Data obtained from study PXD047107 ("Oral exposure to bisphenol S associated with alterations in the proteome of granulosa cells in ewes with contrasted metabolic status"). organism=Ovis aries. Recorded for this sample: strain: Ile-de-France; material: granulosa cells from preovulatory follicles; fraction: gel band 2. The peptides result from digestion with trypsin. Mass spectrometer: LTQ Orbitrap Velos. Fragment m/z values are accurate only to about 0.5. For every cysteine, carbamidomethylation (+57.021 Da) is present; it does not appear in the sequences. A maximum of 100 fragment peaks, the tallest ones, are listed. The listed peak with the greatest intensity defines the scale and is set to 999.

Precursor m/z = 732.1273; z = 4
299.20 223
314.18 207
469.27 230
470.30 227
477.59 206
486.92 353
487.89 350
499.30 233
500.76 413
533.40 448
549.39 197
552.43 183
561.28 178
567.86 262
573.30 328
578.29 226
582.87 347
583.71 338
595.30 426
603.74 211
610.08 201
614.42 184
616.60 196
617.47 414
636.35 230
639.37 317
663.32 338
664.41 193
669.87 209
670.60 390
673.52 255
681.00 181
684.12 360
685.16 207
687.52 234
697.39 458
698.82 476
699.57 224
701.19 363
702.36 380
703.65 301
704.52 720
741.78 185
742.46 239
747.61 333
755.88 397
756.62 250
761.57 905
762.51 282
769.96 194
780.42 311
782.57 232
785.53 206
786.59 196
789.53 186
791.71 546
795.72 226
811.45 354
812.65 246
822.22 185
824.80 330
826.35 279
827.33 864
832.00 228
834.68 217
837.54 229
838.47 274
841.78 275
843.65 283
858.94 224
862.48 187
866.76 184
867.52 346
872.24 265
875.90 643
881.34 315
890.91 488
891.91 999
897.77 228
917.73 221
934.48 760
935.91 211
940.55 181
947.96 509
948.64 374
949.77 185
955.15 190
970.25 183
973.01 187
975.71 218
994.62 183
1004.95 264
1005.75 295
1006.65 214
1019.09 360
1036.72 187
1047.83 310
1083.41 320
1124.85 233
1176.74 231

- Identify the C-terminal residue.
  R (arginine).

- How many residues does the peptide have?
  26 residues.

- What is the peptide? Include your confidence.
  {"GFPIKEDFLEQSEQLFGAKPMSLTGR": "almost certain, 99%"}

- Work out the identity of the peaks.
  533.40 -> y5 | 761.57 -> y7 | 703.65 -> y13++ | 811.45 -> y15++ | 934.48 -> b8 | 1176.74 -> b10 | 824.80 -> b14++ | 881.34 -> b15++ | 955.15 -> b16++ | 1019.09 -> b18++ | 1083.41 -> b19++ | 875.90 -> y16++ or y23+++ | 762.51 -> y7 isotope